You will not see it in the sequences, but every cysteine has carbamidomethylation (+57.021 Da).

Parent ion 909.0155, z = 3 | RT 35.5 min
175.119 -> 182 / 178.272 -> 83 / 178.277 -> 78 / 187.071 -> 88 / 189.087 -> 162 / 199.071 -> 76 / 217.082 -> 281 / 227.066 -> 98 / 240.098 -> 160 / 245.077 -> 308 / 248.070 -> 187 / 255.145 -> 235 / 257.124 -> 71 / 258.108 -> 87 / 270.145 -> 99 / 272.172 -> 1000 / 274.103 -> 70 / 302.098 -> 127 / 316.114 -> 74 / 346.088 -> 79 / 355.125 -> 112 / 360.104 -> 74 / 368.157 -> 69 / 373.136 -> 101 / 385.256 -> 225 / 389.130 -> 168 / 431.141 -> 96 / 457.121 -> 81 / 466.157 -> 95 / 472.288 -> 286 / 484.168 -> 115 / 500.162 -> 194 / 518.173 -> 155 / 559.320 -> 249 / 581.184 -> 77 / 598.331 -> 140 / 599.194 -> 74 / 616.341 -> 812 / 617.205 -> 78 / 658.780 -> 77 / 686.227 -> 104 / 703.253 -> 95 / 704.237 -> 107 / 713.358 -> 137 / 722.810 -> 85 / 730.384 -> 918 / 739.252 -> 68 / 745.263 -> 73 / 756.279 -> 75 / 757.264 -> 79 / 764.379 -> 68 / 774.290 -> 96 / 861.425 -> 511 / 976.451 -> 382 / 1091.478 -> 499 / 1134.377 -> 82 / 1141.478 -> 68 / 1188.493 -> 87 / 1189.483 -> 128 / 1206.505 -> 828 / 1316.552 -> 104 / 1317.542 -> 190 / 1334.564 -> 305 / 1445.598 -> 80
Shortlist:
- SEGDEGQADEDEQ[Deamidated]QDDDMNGSSLPR (unlikely, 30%)
- SEGDEGQADEDEQQDDDMNGSSLPR isolated at M+1 (unlikely, 20%)
- SEGDEGQ[Deamidated]ADEDEQQDDDMNGSSLPR (unlikely, 15%)
Observed mass: 2724.025 Da
Peak identities (first sequence): y2+ at 272.17, y7+ at 730.38, y11+ at 1206.51, y6+ at 616.34, y8+ at 861.43, y10+ at 1091.48, y9+ at 976.45, int. DE at 245.08, y12+ at 1334.56, y4+ at 472.29, b2+ at 217.08, y5+ at 559.32, y2-NH3+ at 255.15, y3+ at 385.26, b5-H2O+ at 500.16, y12-NH3+ at 1317.54, y1+ at 175.12, b4+ at 389.13, a2+ at 189.09, b5+ at 518.17, y6-H2O+ at 598.33, y7-NH3+ at 713.36, y11-NH3+ at 1189.48, int. EGD at 302.10, b7-NH3+ at 686.23, y12-H2O+ at 1316.55, int. Q[Deamidated]QD at 373.14, int. DE-H2O at 227.07, b8+ at 774.29, int. EGDE at 431.14, b7+ at 703.25, int. EG at 187.07, int. Q[Deamidated]Q at 258.11, y11-H2O+ at 1188.49, y13-H2O+ at 1445.60, b8-NH3+ at 757.26, int. DDD at 346.09, y12-H2O++ at 658.78, b2-H2O+ at 199.07, b8-H2O+ at 756.28, int. ADE at 316.11, int. DED at 360.10, int. GQA at 257.12, b3+ at 274.10

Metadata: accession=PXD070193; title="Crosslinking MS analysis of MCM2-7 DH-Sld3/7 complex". Sample origin: Saccharomyces cerevisiae. Sample conditions: run type: fraction series; material: purified MCM2-7 double hexamer-Sld3/Sld7 protein complex; treatment: BS3 crosslinking; dose: 5 mM BS3; extract: tryptic peptides, size exclusion enriched crosslinked peptides; fraction: SEC fraction 9. Cleavage enzyme: trypsin. Data were collected on Orbitrap Fusion Lumos.